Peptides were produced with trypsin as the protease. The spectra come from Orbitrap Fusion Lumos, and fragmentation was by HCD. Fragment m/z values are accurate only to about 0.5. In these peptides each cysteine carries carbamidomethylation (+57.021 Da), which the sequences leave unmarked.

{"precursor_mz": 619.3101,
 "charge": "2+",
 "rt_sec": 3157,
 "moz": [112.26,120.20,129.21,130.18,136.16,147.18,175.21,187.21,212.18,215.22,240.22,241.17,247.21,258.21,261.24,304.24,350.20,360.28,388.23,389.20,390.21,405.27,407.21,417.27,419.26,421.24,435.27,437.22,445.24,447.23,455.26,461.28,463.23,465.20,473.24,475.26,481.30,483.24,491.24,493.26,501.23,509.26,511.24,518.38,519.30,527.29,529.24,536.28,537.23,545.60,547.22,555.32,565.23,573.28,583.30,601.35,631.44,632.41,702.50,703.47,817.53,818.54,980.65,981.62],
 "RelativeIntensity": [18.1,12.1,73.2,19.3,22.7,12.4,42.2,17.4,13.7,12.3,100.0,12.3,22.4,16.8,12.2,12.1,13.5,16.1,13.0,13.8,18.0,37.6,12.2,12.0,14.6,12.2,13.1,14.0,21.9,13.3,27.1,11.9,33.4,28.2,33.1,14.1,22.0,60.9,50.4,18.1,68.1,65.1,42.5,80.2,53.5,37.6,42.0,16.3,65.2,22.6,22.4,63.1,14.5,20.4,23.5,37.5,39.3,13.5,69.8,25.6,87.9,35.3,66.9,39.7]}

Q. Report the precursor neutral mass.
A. It comes to 1236.606 Da, via (m/z − 1.00728) × 2.

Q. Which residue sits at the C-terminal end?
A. Arginine, R.

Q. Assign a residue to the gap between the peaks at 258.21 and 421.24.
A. The spacing of 163.03 matches tyrosine (Y), whose residue mass is 163.06.

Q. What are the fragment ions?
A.
ion	m/z
immonium Y	136.16
y1	175.21
b2-H2O	240.22
b2	258.21
y2	304.24
y3-NH3	388.23
y3	405.27
b3	421.24
y4	518.38
b4	536.28
y5	631.44
y5 iso1	632.41
y6	702.50
y6 iso1	703.47
y7	817.53
y7 iso1	818.54
y8	980.65
y8 iso1	981.62

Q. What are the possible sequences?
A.
1. (ac)-SQYDAILTER | 99%

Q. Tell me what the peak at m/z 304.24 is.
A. Peak m/z 304.24 -> y2: the last 2 residues (ER), charge 1+.

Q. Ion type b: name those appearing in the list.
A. b2, b3 and b4.

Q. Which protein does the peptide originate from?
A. adenine phosphoribosyltransferase (Tb07.43M14.200, Q57V31), residues 2 to 11.